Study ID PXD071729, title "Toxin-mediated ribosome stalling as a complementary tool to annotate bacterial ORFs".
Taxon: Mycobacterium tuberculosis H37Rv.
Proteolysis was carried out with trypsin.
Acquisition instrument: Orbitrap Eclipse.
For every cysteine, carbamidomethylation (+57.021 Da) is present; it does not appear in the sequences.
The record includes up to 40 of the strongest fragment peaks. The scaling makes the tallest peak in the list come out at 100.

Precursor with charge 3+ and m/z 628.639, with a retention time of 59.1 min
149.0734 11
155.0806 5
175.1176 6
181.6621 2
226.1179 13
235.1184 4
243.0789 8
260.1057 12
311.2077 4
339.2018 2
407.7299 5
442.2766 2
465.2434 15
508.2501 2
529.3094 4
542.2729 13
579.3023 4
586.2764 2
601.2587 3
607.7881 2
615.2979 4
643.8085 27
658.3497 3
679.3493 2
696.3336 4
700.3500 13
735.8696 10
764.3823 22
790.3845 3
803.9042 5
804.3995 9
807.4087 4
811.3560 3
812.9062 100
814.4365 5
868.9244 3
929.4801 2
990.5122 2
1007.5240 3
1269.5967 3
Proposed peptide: MQPGALGGGADDRESPLGR
Certainty: 0.99
Mods: none; Elemental formula: C76H126N26O28S; Calculated monoisotopic mass: 1882.8956 Da; Matched intensity: 81%; Bond coverage: 12 of 18; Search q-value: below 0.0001; Protein match: propanoyl-CoA C-acyltransferase (ltp1, O33332); Location: 119-137; Organism: Mycobacterium tuberculosis; Precursor neutral mass: 1882.895 Da; Order not fixed by the main ion series: M1-Q2, G8-D11, P16-G18
Matched peaks: 155.0806 is internal-PG, 175.1176 is y1, 226.1179 is internal-QP, 243.0789 is b2-NH3, 260.1057 is b2, 339.2018 is internal-PGAL, 407.7299 is y7++, 442.2766 is y4, 465.2434 is y8++, 529.3094 is y5, 542.2729 is y17+++, 615.2979 is y12++, 643.8085 is y13++, 658.3497 is y6, 700.3500 is y14++, 735.8696 is y15++, 764.3823 is y16++, 803.9042 is y17-H2O++, 804.3995 is y17-NH3++, 812.9062 is y17++, 929.4801 is y8